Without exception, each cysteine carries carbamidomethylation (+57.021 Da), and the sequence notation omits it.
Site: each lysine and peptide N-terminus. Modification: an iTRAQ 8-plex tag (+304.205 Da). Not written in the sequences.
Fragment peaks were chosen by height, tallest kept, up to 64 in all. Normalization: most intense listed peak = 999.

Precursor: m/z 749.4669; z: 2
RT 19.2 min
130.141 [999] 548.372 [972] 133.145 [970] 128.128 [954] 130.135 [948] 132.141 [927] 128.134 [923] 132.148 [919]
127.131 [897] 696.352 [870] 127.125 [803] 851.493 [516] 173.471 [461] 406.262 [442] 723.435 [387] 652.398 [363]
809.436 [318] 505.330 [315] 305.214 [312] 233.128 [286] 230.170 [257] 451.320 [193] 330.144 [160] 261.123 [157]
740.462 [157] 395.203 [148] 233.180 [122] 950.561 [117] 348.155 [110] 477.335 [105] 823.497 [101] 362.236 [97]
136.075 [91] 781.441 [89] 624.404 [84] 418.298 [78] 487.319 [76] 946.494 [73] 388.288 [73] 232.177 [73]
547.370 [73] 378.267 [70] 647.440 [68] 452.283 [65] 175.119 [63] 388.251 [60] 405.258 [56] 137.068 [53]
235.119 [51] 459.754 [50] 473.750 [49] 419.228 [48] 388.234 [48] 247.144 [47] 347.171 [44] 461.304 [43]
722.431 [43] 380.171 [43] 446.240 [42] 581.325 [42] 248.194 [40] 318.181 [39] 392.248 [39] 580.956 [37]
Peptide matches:
1. TVFAQVPK, confident
Elemental formula: C56[13C]14H116N16[15N]2O17 | Calculated mass: 1496.9176 Da | Precursor error: +1.1 ppm | Share of listed intensity explained: 26% | Species: Saccharomyces cerevisiae | Neutral mass: 1496.919 Da
Explained peaks:
y1 +K: 451.320
y2 +P: 548.372
y3 +V: 647.440
y4^2+ +Q: 388.251
b1 +T: 406.262
b2 +V: 505.330
b3 +F: 652.398
b4 +A: 723.435
b5 +Q: 851.493
b6 +V: 950.561
b2-H2O: 487.319
a1: 378.267
a2: 477.335
a3: 624.404
a5: 823.497
precursor-H2O^2+: 740.462
int(VFA): 318.181
int(FAQ): 347.171
int(VFAQ): 446.240
whole tag: 305.214

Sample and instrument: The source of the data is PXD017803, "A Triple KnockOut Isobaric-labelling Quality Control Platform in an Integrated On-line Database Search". The sample derives from Saccharomyces cerevisiae. Protein cleavage by trypsin. Precursors were fragmented using HCD.